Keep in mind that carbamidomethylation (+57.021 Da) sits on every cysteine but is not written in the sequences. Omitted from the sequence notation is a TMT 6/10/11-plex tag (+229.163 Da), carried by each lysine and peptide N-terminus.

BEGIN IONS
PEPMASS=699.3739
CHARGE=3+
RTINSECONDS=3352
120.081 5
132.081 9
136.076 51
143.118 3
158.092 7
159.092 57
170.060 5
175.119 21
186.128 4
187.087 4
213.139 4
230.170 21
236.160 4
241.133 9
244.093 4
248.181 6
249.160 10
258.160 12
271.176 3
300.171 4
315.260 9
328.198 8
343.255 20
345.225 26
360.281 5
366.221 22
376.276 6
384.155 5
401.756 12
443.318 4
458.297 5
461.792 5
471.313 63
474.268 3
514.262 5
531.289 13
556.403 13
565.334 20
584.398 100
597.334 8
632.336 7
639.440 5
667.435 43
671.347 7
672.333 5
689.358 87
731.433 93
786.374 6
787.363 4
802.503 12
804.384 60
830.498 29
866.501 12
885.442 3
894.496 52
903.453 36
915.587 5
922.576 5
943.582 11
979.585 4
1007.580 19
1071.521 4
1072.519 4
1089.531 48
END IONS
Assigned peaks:
- 175.12: y1
- 345.23: y3
- 474.27: y4
- 531.29: y5
- 632.34: y6
- 689.36: y7
- 804.38: y8
- 903.45: y9
- 1089.53: y10
- 343.26: b1
- 471.31: b2
- 584.40: b3
- 731.43: b4
- 894.50: b5
- 1007.58: b6
- 158.09: y1-NH3
- 271.18: y2-NH3
- 328.20: y3-NH3
- 514.26: y5-NH3
- 671.35: y7-H2O
- 672.33: y7-NH3
- 786.37: y8-H2O
- 787.36: y8-NH3
- 885.44: y9-H2O
- 1071.52: y10-H2O
- 667.44: b4-CH4SO
- 830.50: b5-CH4SO
- 943.58: b6-CH4SO
- 315.26: a1
- 443.32: a2
- 556.40: a3
- 866.50: a5
- 979.59: a6
- 244.09: internal GEG
- 300.17: internal IW
- 136.08: immonium Y
- 159.09: immonium W
- 230.17: cleaved tag
- 1072.52: y10-H2O 13C
Possible identities:
1) IQLM[Oxidation]YIWVDGTGEGLR - confident
Modifications: oxidation on M4; Theoretical neutral mass: 2095.0975 Da; Cleavages seen: 14 of 15; Neutral mass: 2095.100 Da; Residues the ladder does not order: G14-L15

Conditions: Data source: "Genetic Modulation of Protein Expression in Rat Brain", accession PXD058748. Sample species: Rattus norvegicus. Protein cleavage by trypsin. Fragmentation was carried out by HCD, with Orbitrap Fusion as the instrument.